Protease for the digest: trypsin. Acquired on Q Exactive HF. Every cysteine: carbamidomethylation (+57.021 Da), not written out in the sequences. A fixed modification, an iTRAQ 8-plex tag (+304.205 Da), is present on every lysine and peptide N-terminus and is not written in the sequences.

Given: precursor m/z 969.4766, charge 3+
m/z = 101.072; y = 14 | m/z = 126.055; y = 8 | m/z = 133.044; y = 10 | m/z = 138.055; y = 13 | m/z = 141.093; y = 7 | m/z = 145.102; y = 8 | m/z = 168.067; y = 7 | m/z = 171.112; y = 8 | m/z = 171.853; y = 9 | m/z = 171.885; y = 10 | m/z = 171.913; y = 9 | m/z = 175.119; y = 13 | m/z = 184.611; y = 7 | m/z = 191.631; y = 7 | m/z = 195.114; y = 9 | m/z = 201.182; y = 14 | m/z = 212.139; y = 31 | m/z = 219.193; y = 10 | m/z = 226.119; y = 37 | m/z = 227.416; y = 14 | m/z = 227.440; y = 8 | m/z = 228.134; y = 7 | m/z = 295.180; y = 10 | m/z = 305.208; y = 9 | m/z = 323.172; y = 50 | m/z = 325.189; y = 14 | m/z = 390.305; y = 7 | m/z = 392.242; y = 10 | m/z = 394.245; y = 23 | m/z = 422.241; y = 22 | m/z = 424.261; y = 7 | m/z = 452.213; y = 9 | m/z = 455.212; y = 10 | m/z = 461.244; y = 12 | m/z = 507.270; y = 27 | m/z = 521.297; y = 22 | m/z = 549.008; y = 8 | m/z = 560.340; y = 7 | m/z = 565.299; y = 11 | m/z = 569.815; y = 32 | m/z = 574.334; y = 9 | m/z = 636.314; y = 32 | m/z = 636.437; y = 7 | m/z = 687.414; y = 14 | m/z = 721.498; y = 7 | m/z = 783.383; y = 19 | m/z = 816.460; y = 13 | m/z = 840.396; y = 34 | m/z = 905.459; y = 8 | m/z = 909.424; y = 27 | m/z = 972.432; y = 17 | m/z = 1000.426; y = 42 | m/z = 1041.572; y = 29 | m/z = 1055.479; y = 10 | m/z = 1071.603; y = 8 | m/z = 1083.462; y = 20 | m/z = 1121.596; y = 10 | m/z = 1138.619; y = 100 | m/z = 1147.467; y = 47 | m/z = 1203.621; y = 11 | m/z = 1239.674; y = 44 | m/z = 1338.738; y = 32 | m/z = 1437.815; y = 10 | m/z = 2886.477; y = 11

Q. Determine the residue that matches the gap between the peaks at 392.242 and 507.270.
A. Taking the difference yields 115.028, in agreement with aspartate (D), residue mass 115.027.

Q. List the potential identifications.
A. SDEFGCM[+15.9949]PPQVVTPPQELIQASR, secure

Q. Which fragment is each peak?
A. Imm-Q 101.072; Imm-C(cam) 133.044; y1 175.119; int PP 195.114; int PQ 226.119; int QV 228.134; int PPQ 323.172; int PQV 325.189; b1 392.242; int PPQV 422.241; int PPQE 452.213; y4 461.244; b2 507.270; y9^2 521.297; int PPQEL 565.299; y10^2 569.815; y5 574.334; b3 636.314; y6 687.414; b4 783.383; y7 816.460; b5 840.396; b6 1000.426; y9 1041.572; y10-17 1121.596; y10 1138.619; b7 1147.467; y11 1239.674; y12 1338.738; y13 1437.815

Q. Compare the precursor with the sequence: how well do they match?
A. Calc. m/z 969.4825, error -6.1 ppm.

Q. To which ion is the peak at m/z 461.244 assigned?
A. Ion: y4. m/z: 461.244. Corresponds to the last 4 residues (QASR), charge 1+.

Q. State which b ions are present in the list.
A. b1, b2, b3, b4, b5, b6 and b7.